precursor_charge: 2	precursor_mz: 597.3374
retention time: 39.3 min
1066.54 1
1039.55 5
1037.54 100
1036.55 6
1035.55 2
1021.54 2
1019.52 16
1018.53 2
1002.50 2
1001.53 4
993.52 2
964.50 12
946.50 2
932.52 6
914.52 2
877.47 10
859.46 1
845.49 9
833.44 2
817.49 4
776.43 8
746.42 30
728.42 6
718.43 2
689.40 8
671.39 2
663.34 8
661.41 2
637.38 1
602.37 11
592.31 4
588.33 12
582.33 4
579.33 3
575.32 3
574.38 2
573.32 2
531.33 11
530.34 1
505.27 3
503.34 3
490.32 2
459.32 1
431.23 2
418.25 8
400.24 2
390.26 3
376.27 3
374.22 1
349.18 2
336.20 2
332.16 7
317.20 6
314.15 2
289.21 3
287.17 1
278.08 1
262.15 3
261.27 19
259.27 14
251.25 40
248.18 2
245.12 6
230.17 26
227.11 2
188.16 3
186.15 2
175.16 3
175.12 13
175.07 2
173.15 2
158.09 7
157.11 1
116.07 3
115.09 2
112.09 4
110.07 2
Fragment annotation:
175.12,y(1)+ +R
262.15,y(2)+ +S
349.18,y(3)+ +S
505.27,y(5)+ +GV
592.31,y(6)+ +S
663.34,y(7)+ +A
776.43,y(8)+ +L
877.47,y(9)+ +T
317.20,b(1)+ +(tmt)-S
418.25,b(2)+ +T
531.33,b(3)+ +L
602.37,b(4)+ +A
689.40,b(5)+ +S
746.42,b(6)+ +G
845.49,b(7)+ +V
932.52,b(8)+ +S
157.11,y(1)-H2O+
158.09,y(1)-NH3+
245.12,y(2)-NH3+
332.16,y(3)-NH3+
431.23,y(4)-NH3+
859.46,y(9)-H2O+
400.24,b(2)-H2O+
671.39,b(5)-H2O+
914.52,b(8)-H2O+
289.21,a(1)+
390.26,a(2)+
503.34,a(3)+
574.38,a(4)+
661.41,a(5)+
718.43,a(6)+
817.49,a(7)+
588.33,prec-H2O++
112.09,Imm-R-NH3
230.17,intact tag
Peptide matches:
- (tmt)-STLASGVSSR | very strong
Calculated mass: 1192.6615 Da
Bond coverage: 9 of 9
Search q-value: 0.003
Specificity: one end was not made by the enzyme
Order not fixed by the main ion series: none

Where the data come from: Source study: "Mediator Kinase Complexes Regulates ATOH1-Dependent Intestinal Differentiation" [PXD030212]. Taxon: Mus musculus. The study asks how the Mediator kinases CDK8 and CDK19 control intestinal secretory cell differentiation. Mouse small intestinal organoids lacking both kinases were compared with wild-type organoids by phospho-proteomics, and Mediator and SWI/SNF interactors were identified by immunoprecipitation (MED1, MED12, ARID1A, IgG controls). The one deposited run is a TMT-multiplexed mix of conditions. Conditions of this sample: material: small intestinal organoids. Enzyme used for proteolysis: trypsin. Analysis was carried out on Orbitrap Exploris 480.